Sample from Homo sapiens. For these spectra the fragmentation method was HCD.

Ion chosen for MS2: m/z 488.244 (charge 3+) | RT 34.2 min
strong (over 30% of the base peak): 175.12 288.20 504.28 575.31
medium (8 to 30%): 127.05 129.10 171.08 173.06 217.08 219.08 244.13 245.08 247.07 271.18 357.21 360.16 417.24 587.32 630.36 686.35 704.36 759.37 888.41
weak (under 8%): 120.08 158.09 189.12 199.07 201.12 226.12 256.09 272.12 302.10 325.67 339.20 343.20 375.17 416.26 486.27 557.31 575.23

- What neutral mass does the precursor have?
  Neutral mass: 1461.710 Da; formula: (m/z − 1.00728) × 3.

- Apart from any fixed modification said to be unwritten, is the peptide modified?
  No, none.

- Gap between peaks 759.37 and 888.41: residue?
  The gap equals 129.04 and corresponds to glutamate (E), which has a residue mass of 129.04.

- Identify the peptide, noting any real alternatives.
  KDLMVGDEASELR [very high]

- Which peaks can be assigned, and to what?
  {"y(1)-NH3": 158.09, "int GD": 173.06, "y(1)": 175.12, "int SE-H2O": 199.07, "int SE": 217.08, "b(2)-H2O": 226.12, "b(2)": 244.13, "int DE": 245.08, "y(2)-NH3": 271.18, "int VGD": 272.12, "y(2)": 288.20, "int GDE": 302.10, "b(3)-H2O": 339.20, "b(3)": 357.21, "int DLM": 360.16, "y(3)": 417.24, "y(4)-H2O": 486.27, "y(4)": 504.28, "y(5)-H2O": 557.31, "y(5)": 575.31, "b(5)": 587.32, "y(6)-H2O": 686.35, "y(6)": 704.36, "b(7)": 759.37, "b(8)": 888.41}

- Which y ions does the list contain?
  y1, y2, y3, y4, y5 and y6.